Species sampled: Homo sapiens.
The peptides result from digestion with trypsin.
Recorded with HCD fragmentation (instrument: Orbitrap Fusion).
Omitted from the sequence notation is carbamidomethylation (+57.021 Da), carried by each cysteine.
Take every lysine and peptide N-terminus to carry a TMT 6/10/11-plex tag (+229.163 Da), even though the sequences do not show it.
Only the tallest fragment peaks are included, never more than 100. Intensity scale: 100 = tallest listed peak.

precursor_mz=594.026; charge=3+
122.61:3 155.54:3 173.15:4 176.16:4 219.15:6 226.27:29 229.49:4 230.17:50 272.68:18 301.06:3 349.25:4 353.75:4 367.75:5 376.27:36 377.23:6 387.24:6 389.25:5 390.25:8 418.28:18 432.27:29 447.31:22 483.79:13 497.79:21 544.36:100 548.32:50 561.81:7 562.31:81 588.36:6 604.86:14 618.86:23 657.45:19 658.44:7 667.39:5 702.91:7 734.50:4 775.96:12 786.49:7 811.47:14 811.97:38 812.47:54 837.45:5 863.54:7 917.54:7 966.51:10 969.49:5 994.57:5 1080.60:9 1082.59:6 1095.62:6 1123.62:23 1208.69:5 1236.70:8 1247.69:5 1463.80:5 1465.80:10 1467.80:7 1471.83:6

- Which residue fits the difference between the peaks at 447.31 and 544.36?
  The spacing comes out at 97.05. That corresponds to proline (P), residue mass 97.05.

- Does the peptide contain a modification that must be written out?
  No modification to report.

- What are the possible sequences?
  FKEMELPAK
Assignment confidence: 0.99
Other possibilities: nothing close

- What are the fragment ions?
  230.17	intact tag
272.68	y3²⁺
367.75	b2²⁺
376.27	y1
377.23	b1
432.27	b3²⁺
447.31	y2
497.79	b4²⁺
544.36	y3
562.31	b5²⁺
588.36	p-NH3³⁺
618.86	b6²⁺
657.45	y4
667.39	b7²⁺
702.91	b8²⁺
734.50	b2
786.49	y5
863.54	b3
917.54	y6
994.57	b4
1095.62	a5
1123.62	b5
1236.70	b6

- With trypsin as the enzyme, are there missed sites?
  Missed after K2; count 1.

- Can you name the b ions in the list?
  b1, b2, b3, b4, b5, b6, b7 and b8.

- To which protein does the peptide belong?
  Plectin (PLEC, Q15149), residues 461 to 469.